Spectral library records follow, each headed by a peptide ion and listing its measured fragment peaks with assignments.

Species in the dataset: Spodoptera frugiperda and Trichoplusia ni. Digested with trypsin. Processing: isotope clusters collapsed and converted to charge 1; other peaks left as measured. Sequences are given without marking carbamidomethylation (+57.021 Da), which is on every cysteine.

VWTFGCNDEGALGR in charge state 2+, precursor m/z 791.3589
    110.072|8
    120.081|21 = F immonium
    127.087|83
    129.103|6
    130.065|28
    132.081|15
    133.043|6 = C(cam) immonium
    136.076|7
    147.113|4
    158.093|4 = y(1)-NH3+
    159.092|28 = W immonium
    169.097|3
    169.134|8
    175.119|23 = y(1)+
    185.128|5 = internal AL
    187.087|37
    197.129|6
    203.118|4
    213.139|3
    215.116|4 = y(2)-NH3+
    218.059|4 = internal GC
    221.128|34 = internal TF-CO
    231.114|3 = internal TF-H2O
    232.140|26 = y(2)+
    240.134|4
    241.133|3
    249.123|9 = internal TF
    252.134|9
    258.162|52 = a(2)+
    260.140|4 = internal WT-CO
    270.146|10
    271.106|5
    286.155|65 = b(2)+
    287.078|4
    288.134|15 = internal WT
    306.144|4 = internal TFG
    345.225|15 = y(3)+
    359.207|3 = a(3)+
    369.192|17 = b(3)-H2O+
    387.203|17 = b(3)+
    416.262|6 = y(4)+
    473.284|39 = y(5)+
    488.266|3
    584.315|7 = y(6)-H2O+
    602.326|49 = y(6)+
    610.331|9
    717.352|16 = y(7)+
    785.389|3
    814.369|5 = y(8)-NH3+
    831.395|25 = y(8)+
    957.438|4
    974.404|5 = y(9)-NH3+
    991.425|28 = y(9)+
    1031.420|6 = y(10)-NH3+
    1048.447|100 = y(10)+
    1104.506|6
    1178.488|4 = y(11)-NH3+
    1195.515|71 = y(11)+
    1252.536|7
    1278.542|8
    1278.553|4 = y(12)-H2O+
    1296.564|89 = y(12)+
    1300.631|4
    1306.544|4
Est. probability: 0.99

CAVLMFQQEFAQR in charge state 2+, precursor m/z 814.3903
    110.072|100
    120.081|10 = F immonium
    129.102|25
    130.086|14
    133.043|7 = a(1)+
    141.066|7
    147.113|25
    155.093|5
    166.061|6
    174.055|6
    175.119|17 = y(1)+
    200.139|7
    201.124|14
    204.080|26 = a(2)+
    207.088|14
    213.160|5
    217.137|5
    218.150|31
    232.075|47 = b(2)+
    235.083|11
    235.119|13
    252.109|51
    267.115|12
    286.116|6
    291.120|5
    303.148|8 = a(3)+
    327.166|10
    331.143|62 = b(3)+
    331.231|9
    355.161|25
    358.161|6
    418.266|24
    423.173|13
    444.227|7 = b(4)+
    447.185|5
    454.230|20
    459.209|7
    508.263|7
    521.285|9 = y(4)+
    532.353|5
    536.256|20
    620.293|6
    638.312|8
    646.270|6
    733.381|5
    751.394|9
    778.384|10 = y(6)+
    906.442|11 = y(7)+
    978.440|8
    995.461|12
    996.464|16
    1053.511|27 = y(8)+
    1061.442|11
    1077.508|7
    1089.624|9
    1094.531|26
    1184.552|26 = y(9)+
    1207.615|6
    1277.637|12
    1297.637|24 = y(10)+
    1396.522|5
    1533.609|10
    1543.592|10
    1625.875|11
Est. probability: 0.99

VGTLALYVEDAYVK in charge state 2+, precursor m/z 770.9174
    110.072|39
    120.081|54
    129.102|41 = a(2)+
    130.086|29 = y(1)-NH3+
    136.076|82 = Y immonium
    147.113|61 = y(1)+
    157.097|29 = b(2)+
    157.134|28 = internal LA-CO
    159.076|15 = internal GT
    169.134|15
    171.113|23
    175.119|25
    183.149|18
    185.092|18
    185.128|48 = internal LA
    187.144|27 = internal TL-CO
    197.128|18 = internal TL-H2O
    201.123|17
    212.103|37
    213.123|16
    215.139|25 = internal TL
    230.113|21
    235.108|15 = internal AY
    235.144|19 = internal YV-CO
    240.134|76 = b(3)-H2O+
    246.181|30 = y(2)+
    254.151|60 = internal GTL-H2O
    258.145|86 = b(3)+
    263.139|21 = internal YV
    272.160|32 = internal GTL
    294.144|29
    311.171|39
    312.152|21
    325.186|25
    325.224|38
    329.182|23
    343.197|48 = internal GTLA
    350.134|22 = internal DAY
    353.218|21 = b(4)-H2O+
    382.209|16
    383.192|31
    392.180|21 = internal YVE
    397.243|17
    409.245|44 = y(3)+
    424.257|32 = b(5)-H2O+
    438.274|18
    479.176|17 = internal EDAY
    480.281|52 = y(4)+
    507.207|16 = internal YVED
    550.250|15
    557.189|23
    578.246|35
    595.307|29 = y(5)+
    663.313|16
    691.328|16
    724.351|48 = y(6)+
    741.305|17
    776.393|18
    823.418|55 = y(7)+
    929.464|23
    986.486|100 = y(8)+
    1028.530|16
    1099.569|63 = y(9)+
    1170.602|58 = y(10)+
Est. probability: 0.99